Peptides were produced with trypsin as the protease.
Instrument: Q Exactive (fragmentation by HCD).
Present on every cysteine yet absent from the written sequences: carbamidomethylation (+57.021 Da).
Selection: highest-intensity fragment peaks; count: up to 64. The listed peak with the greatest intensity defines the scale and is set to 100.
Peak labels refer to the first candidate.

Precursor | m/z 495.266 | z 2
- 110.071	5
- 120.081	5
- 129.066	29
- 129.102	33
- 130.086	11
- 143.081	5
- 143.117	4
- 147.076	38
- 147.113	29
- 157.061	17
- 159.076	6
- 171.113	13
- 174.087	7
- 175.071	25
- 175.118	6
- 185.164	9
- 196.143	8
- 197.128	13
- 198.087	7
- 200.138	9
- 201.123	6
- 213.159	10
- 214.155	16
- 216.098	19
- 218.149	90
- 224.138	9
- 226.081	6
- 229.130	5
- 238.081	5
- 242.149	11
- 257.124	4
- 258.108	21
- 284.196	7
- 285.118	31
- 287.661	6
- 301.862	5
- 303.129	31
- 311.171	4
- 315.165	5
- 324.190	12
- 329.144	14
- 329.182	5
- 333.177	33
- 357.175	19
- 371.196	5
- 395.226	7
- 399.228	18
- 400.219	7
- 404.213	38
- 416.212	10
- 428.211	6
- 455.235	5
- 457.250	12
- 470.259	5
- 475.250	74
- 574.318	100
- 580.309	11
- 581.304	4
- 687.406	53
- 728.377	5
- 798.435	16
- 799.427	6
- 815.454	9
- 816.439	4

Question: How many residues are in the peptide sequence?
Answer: A total of 10 residues.

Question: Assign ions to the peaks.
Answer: y(6) at 574.318; y(2) at 218.149; y(5) at 475.250; y(7) at 687.406; a(2) at 147.076; y(4) at 404.213; y(1)-H2O at 129.102; y(3) at 333.177; b(3) at 303.129; b(3)-H2O at 285.118; y(1) at 147.113; b(2) at 175.071; int AAD at 258.108; int VAAD at 357.175; int SQ at 216.098; y(8)-H2O^2 at 399.228; b(2)-H2O at 157.061; y(8)-NH3 at 798.435; int QI-CO at 214.155; int AADA at 329.144; int VA at 171.113; y(1)-NH3 at 130.086; int QI at 242.149; int IV at 213.159; b(4) at 416.212; y(2)-H2O at 200.138; int IV-CO at 185.164; y(8) at 815.454; int IVA at 284.196; int SQ-H2O at 198.087; y(6)^2 at 287.661; y(2)-NH3 at 201.123; int AA at 143.081; int SQI at 329.182; y(3)-H2O at 315.165; int VA-CO at 143.117; int SQI-H2O at 311.171

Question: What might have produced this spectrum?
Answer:
* SSQIVAADAK (99%)

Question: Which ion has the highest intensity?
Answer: The ion y(6) accounts for m/z 574.318: the last 6 residues (VAADAK), charge 1+.

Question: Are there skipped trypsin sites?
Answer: Zero.

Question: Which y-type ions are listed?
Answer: y1, y2, y3, y4, y5, y6, y7 and y8.

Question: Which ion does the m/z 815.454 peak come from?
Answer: Ion: y(8). m/z: 815.454. Corresponds to the last 8 residues (QIVAADAK), charge 1+.